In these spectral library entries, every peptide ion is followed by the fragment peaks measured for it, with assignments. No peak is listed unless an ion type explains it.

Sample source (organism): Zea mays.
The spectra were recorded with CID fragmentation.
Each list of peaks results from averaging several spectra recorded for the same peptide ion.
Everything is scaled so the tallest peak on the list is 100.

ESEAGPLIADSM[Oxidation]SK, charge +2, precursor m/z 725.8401
102.06/7 "a1"
268.17/7 "internal GPL"
328.12/20 "b3-H2O"
346.12/10 "b3"
399.14/7 "b4-H2O"
468.22/34 "y4"
583.24/36 "y5"
590.28/26 "y6-CH4SO"
654.28/100 "y6"
666.31/12 "b7-H2O"
767.36/59 "y7"
880.47/12 "y8"
913.52/34 "y9-CH4SO"
970.52/34 "y10-CH4SO"
977.50/52 "y9"
1034.51/61 "y10"
1035.53/16 "y10 isotope"
1105.56/8 "y11"
P(correct): 99%

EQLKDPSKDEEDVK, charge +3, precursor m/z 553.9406
240.10/9 "b2-H2O"
246.18/27 "y2"
258.10/12 "b2"
357.20/18 "internal LKD"
489.14/17 "internal DEED"
490.24/19 "y4"
514.74/10 "y9-H2O(2+)"
515.24/11 "y9-NH3(2+)"
523.75/96 "y9(2+)"
547.93/100 "prec-H2O(3+)"
581.26/15 "y10(2+)"
596.29/87 "b5-H2O"
614.31/89 "b5"
619.28/25 "y5"
645.31/31 "y11(2+)"
698.81/53 "b12-H2O(2+)"
701.84/52 "y12(2+)"
707.81/63 "b12(2+)"
716.30/8 "y6-H2O"
734.31/70 "y6"
780.37/11 "b7-H2O"
798.39/9 "b7"
862.40/23 "y7"
949.43/16 "y8"
1028.49/4 "y9-H2O"
1046.50/21 "y9"
P(correct): 99%

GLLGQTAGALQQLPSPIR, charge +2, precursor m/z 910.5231
341.21/7 "b4"
385.25/12 "y3"
441.27/6 "a5"
469.27/13 "b5"
472.28/6 "y4"
552.31/9 "b6-H2O"
553.29/8 "b6-NH3"
569.33/100 "y5"
613.36/6 "a7"
623.34/13 "b7-H2O"
624.33/13 "b7-NH3"
641.35/23 "b7"
682.41/33 "y6"
698.37/9 "b8"
740.41/8 "y14(2+)"
751.40/9 "b9-H2O"
760.41/6 "y15-NH3(2+)"
768.92/14 "y15(2+)"
769.41/30 "b9"
810.47/26 "y7"
825.46/17 "y16(2+)"
882.49/15 "b10"
901.50/19 "prec-H2O(2+)"
902.00/29 "prec-NH3(2+)"
938.53/32 "y8"
1010.55/9 "b11"
1051.61/23 "y9"
1122.65/10 "y10"
1138.61/8 "b12"
1179.67/34 "y11"
1250.71/18 "y12"
1251.70/27 "b13"
1351.75/14 "y13"
P(correct): 99%

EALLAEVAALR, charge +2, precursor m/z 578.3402
201.08/2 "b2"
296.16/5 "b3-H2O"
314.16/8 "b3"
359.24/2 "y3"
409.24/7 "b4-H2O"
413.24/4 "y4-NH3"
430.27/11 "y4"
480.28/2 "b5-H2O"
498.29/4 "b5"
529.34/14 "y5"
569.83/2 "prec-NH3(2+)"
627.32/2 "b6"
640.37/3 "y6-H2O"
658.38/44 "y6"
708.37/3 "b7-H2O"
711.40/6 "y7-H2O"
729.42/100 "y7"
842.50/52 "y8"
850.48/2 "b9-H2O"
851.47/2 "b9-H2O isotope"
955.58/13 "y9"
P(correct): 99%

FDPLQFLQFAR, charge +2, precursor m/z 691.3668
101.07/2 "immonium Q"
120.08/7 "immonium F"
175.12/2 "y1"
183.15/13 "internal PL-CO"
211.15/13 "internal PL"
235.11/5 "a2"
242.15/3 "internal LQ"
263.10/5 "b2"
339.21/28 "internal PLQ"
360.16/5 "b3"
389.22/4 "internal LQF"
393.23/16 "y3"
486.27/5 "internal PLQF"
504.26/2 "y4-NH3"
521.29/26 "y4"
560.33/31 "y9(2+)"
601.30/6 "b5"
634.38/39 "y5"
781.45/80 "y6"
892.48/17 "y7-NH3"
893.47/3 "y7-NH3 isotope"
909.50/100 "y7"
1022.59/35 "y8"
1119.65/42 "y9"
P(correct): 99%